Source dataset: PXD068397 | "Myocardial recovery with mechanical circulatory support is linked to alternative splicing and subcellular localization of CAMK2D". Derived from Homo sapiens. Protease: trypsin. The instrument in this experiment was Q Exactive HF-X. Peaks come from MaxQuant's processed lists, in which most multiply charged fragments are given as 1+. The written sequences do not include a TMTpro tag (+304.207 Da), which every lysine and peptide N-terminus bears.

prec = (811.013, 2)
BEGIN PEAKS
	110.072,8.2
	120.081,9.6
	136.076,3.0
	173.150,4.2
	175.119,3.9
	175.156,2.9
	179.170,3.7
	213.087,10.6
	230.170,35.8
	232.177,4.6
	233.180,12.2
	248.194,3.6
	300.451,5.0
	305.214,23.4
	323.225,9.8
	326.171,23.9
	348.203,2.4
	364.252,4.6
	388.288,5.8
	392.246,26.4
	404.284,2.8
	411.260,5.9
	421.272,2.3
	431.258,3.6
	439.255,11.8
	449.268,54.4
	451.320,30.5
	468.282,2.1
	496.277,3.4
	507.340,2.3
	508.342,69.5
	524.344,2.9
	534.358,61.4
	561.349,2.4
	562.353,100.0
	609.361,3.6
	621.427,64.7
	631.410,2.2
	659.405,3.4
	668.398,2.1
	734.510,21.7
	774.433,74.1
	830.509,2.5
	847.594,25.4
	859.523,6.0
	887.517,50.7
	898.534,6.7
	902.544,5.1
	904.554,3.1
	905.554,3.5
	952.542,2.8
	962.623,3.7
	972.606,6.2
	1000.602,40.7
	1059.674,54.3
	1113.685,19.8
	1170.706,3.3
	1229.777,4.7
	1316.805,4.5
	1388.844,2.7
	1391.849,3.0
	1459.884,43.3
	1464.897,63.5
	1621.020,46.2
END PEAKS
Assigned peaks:
213.087	PD internal
305.214	intact tag
326.171	LPD internal
364.252	a1
392.246	b1
421.272	a2
431.258	b2-H2O
439.255	LPDL internal
449.268	b2
451.320	y1
508.342	y2
534.358	a3
562.353	b3
609.361	PDLILG internal
621.427	y3
631.410	a4
659.405	b4
734.510	y4
774.433	b5
847.594	y5
859.523	a6
887.517	b6
962.623	y6
972.606	a7
1000.602	b7
1059.674	y7
1113.685	b8
1170.706	b9
1229.777	y9
1621.020	precursor
Assignment: SGLPDLILGK
Est. probability: 99%
Modified residues: only the fixed ones | Elemental formula: C62[13C]14H131N13[15N]4O20 | Share of listed intensity explained: 75% | Bond coverage: 9 of 9 | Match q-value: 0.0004 | Protein match: Epidermal growth factor receptor substrate 15 (EPS15, P42566) | Observed mass: 1620.011 Da | Stretches of unproven order: none